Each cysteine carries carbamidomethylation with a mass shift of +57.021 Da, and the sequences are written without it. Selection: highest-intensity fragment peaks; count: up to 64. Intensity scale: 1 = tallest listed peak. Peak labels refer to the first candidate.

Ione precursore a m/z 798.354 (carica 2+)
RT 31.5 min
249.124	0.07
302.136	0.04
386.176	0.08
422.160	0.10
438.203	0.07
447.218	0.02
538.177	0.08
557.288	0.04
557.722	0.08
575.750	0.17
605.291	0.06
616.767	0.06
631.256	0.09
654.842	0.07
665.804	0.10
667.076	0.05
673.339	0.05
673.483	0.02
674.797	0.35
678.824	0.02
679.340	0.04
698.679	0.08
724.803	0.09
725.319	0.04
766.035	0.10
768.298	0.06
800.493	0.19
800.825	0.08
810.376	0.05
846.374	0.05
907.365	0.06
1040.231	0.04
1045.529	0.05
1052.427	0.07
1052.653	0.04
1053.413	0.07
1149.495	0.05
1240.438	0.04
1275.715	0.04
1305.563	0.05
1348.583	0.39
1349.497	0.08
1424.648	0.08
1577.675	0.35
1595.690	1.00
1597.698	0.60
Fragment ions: 768.30 -> y6, 1052.43 -> y8, 1149.50 -> y9, 249.12 -> b2, 447.22 -> b4, 616.77 -> y10-H2O++, 673.34 -> b6-H2O, 1595.69 -> p
Proposed sequence: FTPTPFHTDDMMR (0.90)
Formula: C70H102N18O21S2; Theoretical neutral mass: 1594.6908 Da; Matched intensity: 26%; Protein's organism: Caulobacter vibrioides; Observed mass: 1594.693 Da

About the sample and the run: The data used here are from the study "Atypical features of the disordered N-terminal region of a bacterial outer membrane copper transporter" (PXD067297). The biological material was derived from Caulobacter vibrioides NA1000. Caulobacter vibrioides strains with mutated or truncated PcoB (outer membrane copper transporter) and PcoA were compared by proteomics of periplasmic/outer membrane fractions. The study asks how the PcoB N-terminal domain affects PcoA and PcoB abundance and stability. The sample: strain: NA1000; medium: PYE. Protein cleavage by trypsin. Source instrument: timsTOF Pro.